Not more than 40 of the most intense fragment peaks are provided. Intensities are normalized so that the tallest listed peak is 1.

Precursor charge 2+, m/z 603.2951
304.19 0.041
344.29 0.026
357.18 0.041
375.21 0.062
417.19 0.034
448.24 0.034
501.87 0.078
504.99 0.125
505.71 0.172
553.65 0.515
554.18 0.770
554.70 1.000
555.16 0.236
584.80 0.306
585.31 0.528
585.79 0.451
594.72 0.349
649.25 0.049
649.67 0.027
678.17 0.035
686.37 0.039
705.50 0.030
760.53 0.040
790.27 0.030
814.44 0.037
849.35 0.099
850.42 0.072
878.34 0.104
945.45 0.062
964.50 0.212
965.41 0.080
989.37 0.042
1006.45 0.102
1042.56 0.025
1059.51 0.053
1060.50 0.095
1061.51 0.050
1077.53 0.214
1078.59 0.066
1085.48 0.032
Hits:
- KLDAEEQMNK	high, 99%
Modified residues: none | Calculated mass: 1204.5758 Da | Matched intensity: 23% | Cleavages seen: 7 of 9 | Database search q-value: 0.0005 | Neutral mass: 1204.576 Da | Residues the ladder does not order: A4-E5, N9-K10
Peak annotations:
- y5, 649.25
- y7, 849.35
- y8, 964.50
- y9, 1077.53
- b3, 357.18
- b6, 686.37
- b7, 814.44
- b8, 945.45
- y3-NH3, 375.21
- y9-NH3, 1060.50
- b9-NH3, 1042.56
- precursor-H2O++, 594.72
- y8 13C, 965.41
- y9-NH3 13C, 1061.51
- y9 13C, 1078.59

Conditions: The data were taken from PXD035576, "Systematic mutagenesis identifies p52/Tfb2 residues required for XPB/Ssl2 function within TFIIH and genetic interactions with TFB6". The biological material was derived from Saccharomyces cerevisiae. Experimental condition: material: Rad3-protein A immunoprecipitate (TFIIH) from whole-cell extract; medium: CSM minus leucine; extract: IgG pull-down, TEV elution, trypsin digest. Cleaved with trypsin. Instrument | Orbitrap Eclipse. Fragment tolerance: 0.5 m/z.